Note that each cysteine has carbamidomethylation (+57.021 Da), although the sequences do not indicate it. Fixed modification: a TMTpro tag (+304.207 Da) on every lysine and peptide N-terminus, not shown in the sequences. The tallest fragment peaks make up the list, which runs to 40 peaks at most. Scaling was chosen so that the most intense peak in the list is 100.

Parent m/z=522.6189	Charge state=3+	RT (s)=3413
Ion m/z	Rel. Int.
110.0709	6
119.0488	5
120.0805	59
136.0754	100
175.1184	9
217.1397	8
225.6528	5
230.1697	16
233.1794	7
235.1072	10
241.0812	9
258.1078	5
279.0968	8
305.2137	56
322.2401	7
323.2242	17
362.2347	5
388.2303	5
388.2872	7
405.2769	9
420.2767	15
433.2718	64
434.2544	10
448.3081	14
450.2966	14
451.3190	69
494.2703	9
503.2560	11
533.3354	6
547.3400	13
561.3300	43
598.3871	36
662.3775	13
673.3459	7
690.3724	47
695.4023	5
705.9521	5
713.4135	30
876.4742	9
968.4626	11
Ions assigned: imm Y = 136.08 | y1 = 451.32 | b1 = 433.27 | imm F = 120.08 | cleaved tag = 305.21 | b3 = 690.37 | b2 = 561.33 | y2 = 598.39 | y3 = 713.41 | a3 = 662.38 | b5 = 968.46 | a1 = 405.28 | y4 = 876.47 | internal YD = 279.10 | b3-NH3 = 673.35 | a2 = 533.34 | y3-H2O = 695.40 | internal QE = 258.11
Leading candidate: QQEYDFK
P(correct): 99%
Theoretical neutral mass: 1564.8383 Da | Error: -2.2 ppm | Bonds covered: 6 of 6 | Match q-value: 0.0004

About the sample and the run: Sample origin: Homo sapiens. Digestion protease: trypsin. Fragmentation was carried out by HCD, with Orbitrap Exploris 480 as the instrument.